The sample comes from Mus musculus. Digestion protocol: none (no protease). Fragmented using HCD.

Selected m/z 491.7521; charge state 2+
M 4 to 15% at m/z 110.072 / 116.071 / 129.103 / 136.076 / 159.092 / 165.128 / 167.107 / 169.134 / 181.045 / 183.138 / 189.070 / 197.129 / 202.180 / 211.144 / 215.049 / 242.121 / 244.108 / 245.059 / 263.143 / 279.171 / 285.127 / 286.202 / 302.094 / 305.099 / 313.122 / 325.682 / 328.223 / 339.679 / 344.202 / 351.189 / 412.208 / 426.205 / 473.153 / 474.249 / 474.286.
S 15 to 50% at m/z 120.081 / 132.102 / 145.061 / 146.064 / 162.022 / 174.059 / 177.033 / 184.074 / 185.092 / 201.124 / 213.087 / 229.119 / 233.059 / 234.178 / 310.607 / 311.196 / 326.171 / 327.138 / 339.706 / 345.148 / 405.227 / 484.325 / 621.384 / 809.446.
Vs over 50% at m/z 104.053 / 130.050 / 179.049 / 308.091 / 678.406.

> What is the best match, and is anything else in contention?
[Acetyl]-MMGHRPVL (0.99)

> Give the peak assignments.
104.053 imm. M; 110.072 imm. H; 132.102 y1; 146.064 a1; 174.059 b1; 305.099 b2; 311.196 y5^2+; 328.223 y3; 339.706 y6^2+; 351.189 int. GHR; 405.227 y7^2+; 426.205 b7^2+; 484.325 y4; 621.384 y5; 678.406 y6; 809.446 y7

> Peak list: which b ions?
b1, b2 and b7.

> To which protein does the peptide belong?
T-complex protein 1 subunit gamma (Cct3, P80318), residues 1 to 8; it is shared, with other genes numbering 1.

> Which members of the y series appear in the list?
y1, y3, y4, y5, y6 and y7.

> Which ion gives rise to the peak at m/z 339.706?
For m/z 339.706, the assignment is y6^2+: the last 6 residues (GHRPVL), charge 2+.